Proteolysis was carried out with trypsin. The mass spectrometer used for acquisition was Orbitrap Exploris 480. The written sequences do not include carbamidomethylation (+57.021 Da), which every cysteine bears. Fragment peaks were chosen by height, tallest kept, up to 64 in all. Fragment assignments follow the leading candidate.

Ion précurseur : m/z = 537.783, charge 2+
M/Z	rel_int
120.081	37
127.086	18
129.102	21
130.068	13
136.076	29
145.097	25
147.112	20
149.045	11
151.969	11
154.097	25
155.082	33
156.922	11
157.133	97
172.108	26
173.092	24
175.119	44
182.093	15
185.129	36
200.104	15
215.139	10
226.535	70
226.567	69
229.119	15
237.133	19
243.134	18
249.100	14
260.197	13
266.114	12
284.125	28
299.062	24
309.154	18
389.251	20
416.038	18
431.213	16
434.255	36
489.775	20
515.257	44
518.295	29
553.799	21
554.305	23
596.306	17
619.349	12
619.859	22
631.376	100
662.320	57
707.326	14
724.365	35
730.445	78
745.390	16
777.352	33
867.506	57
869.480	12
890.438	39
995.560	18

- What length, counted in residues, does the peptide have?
  The peptide has 9 residues.

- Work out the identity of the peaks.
  175.119 -> y1 +R | 515.257 -> y4 +PNE | 662.320 -> y5 +F | 777.352 -> y6 +D | 890.438 -> y7 +L | 185.129 -> b2 +AI | 157.133 -> a2 | 120.081 -> F immonium

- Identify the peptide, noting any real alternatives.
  {"AILDFPNER": 0.99}
Another precursor seems to contribute: QATAIEQHVLETLR/3 at m/z 536.96, with 200.104 -> b2 | 389.251 -> y3 | 518.295 -> y4 | 631.376 -> y5 | 730.445 -> y6 | 867.506 -> y7 | 995.560 -> y8